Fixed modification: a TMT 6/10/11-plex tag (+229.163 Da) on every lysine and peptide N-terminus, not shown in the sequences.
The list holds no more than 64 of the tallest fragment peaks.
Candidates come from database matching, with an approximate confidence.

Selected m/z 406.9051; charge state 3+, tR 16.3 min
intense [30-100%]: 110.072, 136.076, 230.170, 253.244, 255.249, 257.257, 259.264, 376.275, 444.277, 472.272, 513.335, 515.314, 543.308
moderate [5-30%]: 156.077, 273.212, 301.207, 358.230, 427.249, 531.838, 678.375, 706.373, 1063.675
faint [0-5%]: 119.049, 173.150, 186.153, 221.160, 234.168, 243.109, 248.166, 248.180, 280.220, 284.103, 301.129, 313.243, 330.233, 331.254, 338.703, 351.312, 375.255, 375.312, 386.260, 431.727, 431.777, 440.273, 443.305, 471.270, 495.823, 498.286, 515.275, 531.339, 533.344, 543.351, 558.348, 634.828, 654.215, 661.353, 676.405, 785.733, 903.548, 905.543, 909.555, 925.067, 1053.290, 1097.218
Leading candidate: AGNAYHK
Est. probability: 0.99
Modifications: only the fixed ones; Theoretical neutral mass: 1217.6923 Da; Precursor mass error: +1.0 ppm; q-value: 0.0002; Observed mass: 1217.693 Da; Residues whose order the peaks leave open: none
Fragment matches: H immonium (110.072) | Y immonium (136.076) | tag ion (230.170) | internal GNA (243.109) | a1+ (273.212) | internal YH (301.129) | b1+ (301.207) | a2+ (330.233) | y3++ (338.703) | b2+ (358.230) | y1+ (376.275) | a3+ (444.277) | b3+ (472.272) | y2+ (513.335) | a4+ (515.314) | b4+ (543.308) | y3+ (676.405) | a5+ (678.375) | b5+ (706.373)

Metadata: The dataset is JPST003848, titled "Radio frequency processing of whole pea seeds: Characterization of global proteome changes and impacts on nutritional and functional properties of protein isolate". Taxon: Lathyrus oleraceus subsp. oleraceus. The sample: material: seed protein isolate. Protease: trypsin. The instrument in this experiment was Q Exactive.